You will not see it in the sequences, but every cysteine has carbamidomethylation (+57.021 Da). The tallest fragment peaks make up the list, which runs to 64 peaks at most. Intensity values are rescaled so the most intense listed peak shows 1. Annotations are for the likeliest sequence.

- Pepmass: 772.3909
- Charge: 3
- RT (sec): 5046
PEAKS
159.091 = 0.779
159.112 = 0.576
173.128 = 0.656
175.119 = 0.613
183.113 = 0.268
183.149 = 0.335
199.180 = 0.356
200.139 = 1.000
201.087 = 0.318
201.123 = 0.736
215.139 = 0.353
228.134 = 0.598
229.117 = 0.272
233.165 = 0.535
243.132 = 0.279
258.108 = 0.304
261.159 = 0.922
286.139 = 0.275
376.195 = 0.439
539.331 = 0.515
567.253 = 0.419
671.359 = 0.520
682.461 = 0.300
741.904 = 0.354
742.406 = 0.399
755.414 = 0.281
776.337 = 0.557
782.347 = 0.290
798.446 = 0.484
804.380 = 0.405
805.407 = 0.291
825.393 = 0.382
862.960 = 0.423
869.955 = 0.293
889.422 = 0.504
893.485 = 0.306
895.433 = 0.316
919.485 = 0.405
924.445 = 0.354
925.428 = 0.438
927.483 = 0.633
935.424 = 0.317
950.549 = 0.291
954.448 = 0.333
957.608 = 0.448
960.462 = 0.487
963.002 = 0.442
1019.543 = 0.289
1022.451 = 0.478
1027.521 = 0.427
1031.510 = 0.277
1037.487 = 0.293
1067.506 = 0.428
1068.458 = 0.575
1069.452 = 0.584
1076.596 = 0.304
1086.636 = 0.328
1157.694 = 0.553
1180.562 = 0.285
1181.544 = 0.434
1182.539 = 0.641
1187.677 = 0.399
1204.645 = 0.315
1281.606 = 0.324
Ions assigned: 175.119 y_1, 376.195 y_4, 804.380 y_8, 935.424 y_9, 1022.451 y_10, 1067.506 b_10, 199.180 a_2
Shortlist:
  LIAAEEPDVEILSMDEALGSGR - fairly high
Elemental formula: C98H163N25O37S; Mass error: +6.3 ppm; Bond coverage: 6 of 21; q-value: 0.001; Species: Nasonia vitripennis; Stretches of unproven order: L1-E10, D15-L18, G19-G21

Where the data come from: Species of origin: Nasonia vitripennis. Proteolysis: trypsin. Instrument for these spectra: Q Exactive HF.